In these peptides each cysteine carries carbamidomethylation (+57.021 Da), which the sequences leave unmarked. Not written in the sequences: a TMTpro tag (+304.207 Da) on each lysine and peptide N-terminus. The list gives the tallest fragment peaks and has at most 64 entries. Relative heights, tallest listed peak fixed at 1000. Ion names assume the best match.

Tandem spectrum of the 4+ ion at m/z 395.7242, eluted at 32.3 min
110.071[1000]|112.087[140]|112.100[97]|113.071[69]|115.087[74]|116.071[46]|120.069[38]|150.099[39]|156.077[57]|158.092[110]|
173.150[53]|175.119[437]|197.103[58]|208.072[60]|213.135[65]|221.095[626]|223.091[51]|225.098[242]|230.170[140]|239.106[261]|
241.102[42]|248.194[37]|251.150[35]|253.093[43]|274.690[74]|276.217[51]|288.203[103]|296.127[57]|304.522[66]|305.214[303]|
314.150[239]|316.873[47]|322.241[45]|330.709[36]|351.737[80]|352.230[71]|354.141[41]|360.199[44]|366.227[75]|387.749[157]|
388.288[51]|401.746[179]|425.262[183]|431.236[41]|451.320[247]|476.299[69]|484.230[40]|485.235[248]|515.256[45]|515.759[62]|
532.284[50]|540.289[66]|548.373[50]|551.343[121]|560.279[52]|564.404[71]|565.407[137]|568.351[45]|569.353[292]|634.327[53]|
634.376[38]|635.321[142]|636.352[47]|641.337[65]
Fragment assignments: {"110.071": "imm(H)", "112.087": "imm(R-NH3)", "158.092": "y_1-NH3", "175.119": "y_1", "213.135": "y_3++", "288.203": "y_2", "305.214": "tag ion", "330.709": "b_3++", "354.141": "internal HTD", "366.227": "b_4++", "401.746": "b_5++", "425.262": "y_3", "540.289": "y_4", "641.337": "y_5"}
Peptide candidates:
  RQAAAHTDHLR	99%
Formula: C60[13C]7H111N23[15N]2O19; Matched intensity: 36%; Bonds covered: 8 of 10; Protein match: MICOS complex subunit MIC60 (IMMT, Q16891); Position in protein: 485-495; Species: Homo sapiens; Measured neutral mass: 1578.868 Da

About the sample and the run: Biological source: Homo sapiens. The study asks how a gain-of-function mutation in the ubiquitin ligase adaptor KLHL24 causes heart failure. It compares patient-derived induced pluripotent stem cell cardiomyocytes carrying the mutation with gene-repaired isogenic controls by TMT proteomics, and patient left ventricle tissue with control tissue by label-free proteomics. Proteins were proteolysed with trypsin. Acquisition: HCD on Orbitrap Exploris 480.